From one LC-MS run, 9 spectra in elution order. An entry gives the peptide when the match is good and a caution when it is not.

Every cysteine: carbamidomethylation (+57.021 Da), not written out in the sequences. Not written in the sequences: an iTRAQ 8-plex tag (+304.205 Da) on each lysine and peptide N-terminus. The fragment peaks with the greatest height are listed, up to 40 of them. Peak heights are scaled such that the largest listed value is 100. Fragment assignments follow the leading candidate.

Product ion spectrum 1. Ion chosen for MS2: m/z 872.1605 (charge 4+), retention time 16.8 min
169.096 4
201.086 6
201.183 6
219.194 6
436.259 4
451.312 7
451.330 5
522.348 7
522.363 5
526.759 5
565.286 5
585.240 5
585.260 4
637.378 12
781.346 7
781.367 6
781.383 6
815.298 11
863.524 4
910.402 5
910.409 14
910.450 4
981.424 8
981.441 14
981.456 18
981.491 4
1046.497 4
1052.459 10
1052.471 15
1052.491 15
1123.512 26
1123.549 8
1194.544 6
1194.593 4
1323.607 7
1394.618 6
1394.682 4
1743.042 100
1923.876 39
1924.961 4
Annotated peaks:
1923.876  y(15)
1123.512  b(8)
981.456  b(6)
1052.491  b(7)
910.409  b(5)
637.378  y(3)
451.312  y(1)
522.348  y(2)
1323.607  b(10)
201.086  internal EA
781.367  b(4)
1394.618  b(11)
1194.544  b(9)
565.286  b(2)
1046.497  y(17)²⁺
169.096  internal AP
436.259  b(1)
Proposed sequence: METDEAAAAEAPAPPSSTDN[Deamidated]DVNMQDAK (0.35) or METDEAAAAEAPAPPSSTDNDVNMQDAK picked at isotope +1 (0.25) or METDEAAAAEAPAPPSSTDNDVN[Deamidated]MQDAK (0.20) or METDEAAAAEAPAPPSSTDNDVNMQ[Deamidated]DAK (0.10)
Species: Arachis hypogaea | Measured neutral mass: 3484.613 Da

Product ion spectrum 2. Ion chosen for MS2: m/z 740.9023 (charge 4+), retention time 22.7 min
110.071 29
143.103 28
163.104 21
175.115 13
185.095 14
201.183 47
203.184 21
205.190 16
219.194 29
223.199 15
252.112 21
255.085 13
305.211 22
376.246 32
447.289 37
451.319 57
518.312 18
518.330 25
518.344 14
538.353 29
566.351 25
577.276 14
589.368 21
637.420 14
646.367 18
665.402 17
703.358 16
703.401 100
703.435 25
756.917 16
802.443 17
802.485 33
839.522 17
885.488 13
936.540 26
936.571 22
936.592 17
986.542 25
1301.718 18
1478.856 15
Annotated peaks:
703.401  b(6)
451.319  y(1)
447.289  b(2)
802.485  b(7)
376.246  b(1)
110.071  immonium H
538.353  y(2)
518.330  b(3)
986.542  b(9)-H2O
936.571  y(6)
589.368  b(4)
252.112  internal NH
1301.718  y(9)
839.522  y(5)
637.420  y(3)
Proposed sequence: AAAAGGVTTVVDMPLNNHPTTVSK picked at isotope +1 (0.40) or AAAAGGVTTVVDMPLN[Deamidated]NHPTTVSK (0.30) or AAAAGGVTTVVDMPLNN[Deamidated]HPTTVSK (0.30)
Deamidation and a 13C precursor both add about 1 Da.
Measured neutral mass: 2959.580 Da (M+1 peak)

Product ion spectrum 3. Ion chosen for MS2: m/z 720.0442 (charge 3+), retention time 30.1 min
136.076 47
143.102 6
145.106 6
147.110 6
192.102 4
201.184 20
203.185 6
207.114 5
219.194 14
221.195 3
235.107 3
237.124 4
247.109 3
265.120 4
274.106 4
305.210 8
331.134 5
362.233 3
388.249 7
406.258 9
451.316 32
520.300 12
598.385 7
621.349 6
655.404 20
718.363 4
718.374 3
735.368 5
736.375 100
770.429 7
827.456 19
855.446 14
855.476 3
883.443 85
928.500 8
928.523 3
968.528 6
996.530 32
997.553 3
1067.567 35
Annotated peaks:
736.375  b(4)
883.443  b(5)
136.076  immonium Y
1067.567  b(7)
996.530  b(6)
451.316  y(1)
655.404  y(3)
827.456  y(5)
855.446  a(5)
520.300  b(2)
406.258  b(1)
305.210  cleaved tag
928.500  y(6)
598.385  y(2)
770.429  y(4)
968.528  a(6)
621.349  b(3)
207.114  internal AY-CO
718.363  b(4)-H2O
235.107  internal AY
Proposed sequence: TNTDFLAYTGDGFK (0.75) or something else (0.25)
Measured neutral mass: 2157.111 Da

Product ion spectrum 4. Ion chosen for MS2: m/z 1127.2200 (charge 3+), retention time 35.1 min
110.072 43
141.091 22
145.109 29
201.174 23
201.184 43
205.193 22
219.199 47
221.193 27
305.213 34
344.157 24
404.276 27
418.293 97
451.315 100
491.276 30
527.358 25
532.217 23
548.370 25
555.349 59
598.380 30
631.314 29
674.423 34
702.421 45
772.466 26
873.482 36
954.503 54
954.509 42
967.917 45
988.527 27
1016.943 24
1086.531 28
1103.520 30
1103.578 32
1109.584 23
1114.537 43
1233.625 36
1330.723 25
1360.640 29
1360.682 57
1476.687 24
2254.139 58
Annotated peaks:
451.315  y(1)
418.293  b(1)
555.349  b(2)
1360.682  b(8)
702.421  b(3)
110.072  immonium H
1114.537  b(6)
954.509  b(5)
873.482  y(5)
305.213  cleaved tag
674.423  a(3)
598.380  y(2)
631.314  b(7)²⁺
1086.531  y(7)-NH3
988.527  y(6)
527.358  a(2)
1016.943  b(15)-NH3²⁺
Proposed sequence: LHFHDCFVNGCDGSVLLDDTSSFK picked at isotope +1 (0.55) or LHFHDCFVN[Deamidated]GCDGSVLLDDTSSFK (0.25) or something else (0.20)
Deamidation and a 13C precursor both add about 1 Da.
Measured neutral mass: 3378.638 Da (M+1 peak)

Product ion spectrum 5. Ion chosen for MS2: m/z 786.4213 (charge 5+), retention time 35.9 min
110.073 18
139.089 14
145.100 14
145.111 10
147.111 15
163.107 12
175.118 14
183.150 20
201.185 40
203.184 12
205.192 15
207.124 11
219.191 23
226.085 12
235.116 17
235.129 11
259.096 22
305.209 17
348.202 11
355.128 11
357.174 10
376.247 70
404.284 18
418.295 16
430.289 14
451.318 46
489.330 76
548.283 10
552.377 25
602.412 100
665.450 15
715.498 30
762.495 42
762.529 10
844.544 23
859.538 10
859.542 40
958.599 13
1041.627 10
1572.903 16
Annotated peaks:
602.412  b(3)
489.330  b(2)
376.247  b(1)
451.318  y(1)
762.495  y(4)
859.542  y(5)
715.498  b(4)
552.377  y(2)
844.544  b(5)
110.073  immonium H
235.116  internal PH
305.209  cleaved tag
665.450  y(3)
430.289  y(5)²⁺
958.599  b(6)
207.124  internal PH-CO
348.202  internal PHI
357.174  internal LEN
Proposed sequence: AILLENQEQN[Deamidated]GETTLAEPHIMTGVSSPPLTK (0.60) or AILLENQEQNGETTLAEPHIMTGVSSPPLTK picked at isotope +1 (0.20) or something else (0.20)
Deamidation and a 13C precursor both add about 1 Da.
Species: Arachis hypogaea | Measured neutral mass: 3927.070 Da

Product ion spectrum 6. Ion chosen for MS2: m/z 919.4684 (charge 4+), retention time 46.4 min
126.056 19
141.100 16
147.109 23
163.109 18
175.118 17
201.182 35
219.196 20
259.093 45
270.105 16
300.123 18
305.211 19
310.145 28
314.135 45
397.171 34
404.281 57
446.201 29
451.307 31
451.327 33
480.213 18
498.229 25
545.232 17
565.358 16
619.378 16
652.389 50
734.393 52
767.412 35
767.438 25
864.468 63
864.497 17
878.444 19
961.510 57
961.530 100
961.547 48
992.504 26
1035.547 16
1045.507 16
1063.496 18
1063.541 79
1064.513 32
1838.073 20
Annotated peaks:
961.530  y(7)
1063.541  b(8)
864.468  y(6)
404.281  b(1)
734.393  b(4)
652.389  y(4)
314.135  internal PTD
767.412  y(5)
397.171  internal PPN[Deamidated]S
451.327  y(1)
992.504  b(7)
878.444  b(6)
305.211  cleaved tag
545.232  internal PGDGFA
619.378  b(3)
565.358  y(3)
1045.507  b(8)-H2O
270.105  internal PGD
Proposed sequence: VSQN[Deamidated]GSNAPGDGFAFFIAPTDTTIPPN[Deamidated]SGGK (0.90)
Modifications: deamidation on N4 and deamidation on N27 | Chemical formula: C149[13C]14H248N40[15N]2O54 | Theoretical neutral mass: 3673.8361 Da | Share of listed intensity explained: 55% | Measured neutral mass: 3673.844 Da

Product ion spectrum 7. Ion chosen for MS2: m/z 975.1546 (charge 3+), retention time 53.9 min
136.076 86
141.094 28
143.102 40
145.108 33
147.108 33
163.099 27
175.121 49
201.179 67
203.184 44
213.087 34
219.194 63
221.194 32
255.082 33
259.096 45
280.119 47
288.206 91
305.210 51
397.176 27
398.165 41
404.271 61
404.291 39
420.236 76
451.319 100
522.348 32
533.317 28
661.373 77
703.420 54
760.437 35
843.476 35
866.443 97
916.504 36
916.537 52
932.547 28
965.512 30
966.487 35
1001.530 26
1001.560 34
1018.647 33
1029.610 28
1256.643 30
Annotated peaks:
866.443  y(7)
288.206  y(2)
136.076  immonium Y
661.373  b(3)
420.236  b(1)
175.121  y(1)
843.476  b(5)-H2O
760.437  b(4)
1001.560  b(7)-H2O
1256.643  y(10)
965.512  y(8)
533.317  b(2)
932.547  b(6)
Proposed sequence: N[Deamidated]LQVTASYPDGQSYQVSYNVDLR picked at isotope +1 (0.80) or something else (0.20)
Measured neutral mass: 2922.442 Da (M+1 peak)

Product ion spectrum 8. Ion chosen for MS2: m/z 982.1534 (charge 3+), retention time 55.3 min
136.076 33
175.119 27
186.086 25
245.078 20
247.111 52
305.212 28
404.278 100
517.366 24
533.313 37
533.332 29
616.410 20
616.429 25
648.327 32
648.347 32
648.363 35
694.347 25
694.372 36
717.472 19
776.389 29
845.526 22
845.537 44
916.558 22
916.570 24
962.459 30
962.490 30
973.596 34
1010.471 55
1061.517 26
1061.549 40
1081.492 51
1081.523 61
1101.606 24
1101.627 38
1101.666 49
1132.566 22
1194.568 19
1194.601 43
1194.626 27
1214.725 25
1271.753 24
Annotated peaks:
404.278  b(1)
1081.523  y(10)
1010.471  y(9)
1194.601  y(11)
1061.549  b(7)
694.372  y(6)
648.347  b(3)
962.459  b(6)
533.332  b(2)
776.389  y(14)²⁺
305.212  cleaved tag
175.119  y(1)
1132.566  b(8)
Proposed sequence: VEN[Deamidated]QEGVANFDEILANSDAFMVAR (0.98)
Modifications: deamidation on N3 | Chemical formula: C120[13C]7H198N33[15N]O44S | Theoretical neutral mass: 2943.4227 Da | Share of listed intensity explained: 40% | Species: Arachis hypogaea | Measured neutral mass: 2943.438 Da

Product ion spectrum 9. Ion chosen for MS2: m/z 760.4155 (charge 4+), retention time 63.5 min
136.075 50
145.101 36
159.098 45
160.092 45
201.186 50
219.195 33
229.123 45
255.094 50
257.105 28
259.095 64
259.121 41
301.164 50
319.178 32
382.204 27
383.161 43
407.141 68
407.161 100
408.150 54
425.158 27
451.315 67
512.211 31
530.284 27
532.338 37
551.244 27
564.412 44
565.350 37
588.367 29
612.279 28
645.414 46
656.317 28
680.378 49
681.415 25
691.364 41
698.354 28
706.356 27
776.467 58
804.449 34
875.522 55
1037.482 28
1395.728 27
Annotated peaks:
451.315  y(1)
680.378  y(4)
691.364  b(3)
565.350  y(3)
804.449  b(4)
Proposed sequence: WAELIEENIEEIAALDTIDGGK picked at isotope +1 (0.50) or WAELIEEN[Deamidated]IEEIAALDTIDGGK (0.10) or something else (0.40)
Deamidation and a 13C precursor both add about 1 Da.
Measured neutral mass: 3037.633 Da (M+1 peak)

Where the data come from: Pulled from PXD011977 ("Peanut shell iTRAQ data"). Taxon: Arachis hypogaea. Recorded for this sample: run type: fraction series; material: shell; extract: high-pH reversed-phase peptide fraction; itraq channels: mixed treatment conditions. The digestion used trypsin. MS instrument: TripleTOF 5600.